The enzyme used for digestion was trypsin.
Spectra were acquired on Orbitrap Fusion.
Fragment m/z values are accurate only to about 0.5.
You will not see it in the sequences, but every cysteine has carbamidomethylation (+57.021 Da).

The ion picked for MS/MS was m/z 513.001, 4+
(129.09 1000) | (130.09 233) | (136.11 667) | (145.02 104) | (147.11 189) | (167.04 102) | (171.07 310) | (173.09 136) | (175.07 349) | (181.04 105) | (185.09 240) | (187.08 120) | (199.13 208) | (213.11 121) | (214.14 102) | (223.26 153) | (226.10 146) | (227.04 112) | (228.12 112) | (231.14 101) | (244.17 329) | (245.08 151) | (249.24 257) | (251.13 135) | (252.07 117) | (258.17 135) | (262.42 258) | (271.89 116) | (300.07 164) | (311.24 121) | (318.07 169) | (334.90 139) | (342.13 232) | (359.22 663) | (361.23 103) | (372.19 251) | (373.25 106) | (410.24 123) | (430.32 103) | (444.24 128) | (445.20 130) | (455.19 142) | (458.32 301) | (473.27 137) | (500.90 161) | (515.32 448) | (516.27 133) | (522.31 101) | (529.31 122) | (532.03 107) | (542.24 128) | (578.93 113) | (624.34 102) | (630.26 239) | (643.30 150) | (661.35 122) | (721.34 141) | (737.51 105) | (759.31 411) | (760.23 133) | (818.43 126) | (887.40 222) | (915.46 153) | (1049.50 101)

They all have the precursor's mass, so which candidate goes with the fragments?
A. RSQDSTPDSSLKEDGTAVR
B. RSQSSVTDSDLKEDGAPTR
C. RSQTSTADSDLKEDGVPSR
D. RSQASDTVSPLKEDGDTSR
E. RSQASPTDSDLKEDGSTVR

C.

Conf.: 0.99
Fragment matches: 129.09: a1+, 175.07: y1+, 226.10: b2-H2O+, 244.17: b2+, 258.17: y5++, 342.13: y3-NH3+, 359.22: y3+, 372.19: b3+, 444.24: y8++, 455.19: b4-H2O+, 458.32: y4+, 473.27: b4+, 500.90: y9++, 515.32: y5+, 516.27: y5+ isotope, 542.24: b5-H2O+, 630.26: y6+, 643.30: b6-H2O+, 661.35: b6+, 759.31: y7+, 760.23: y7+ isotope, 887.40: y8+, 1049.50: b10+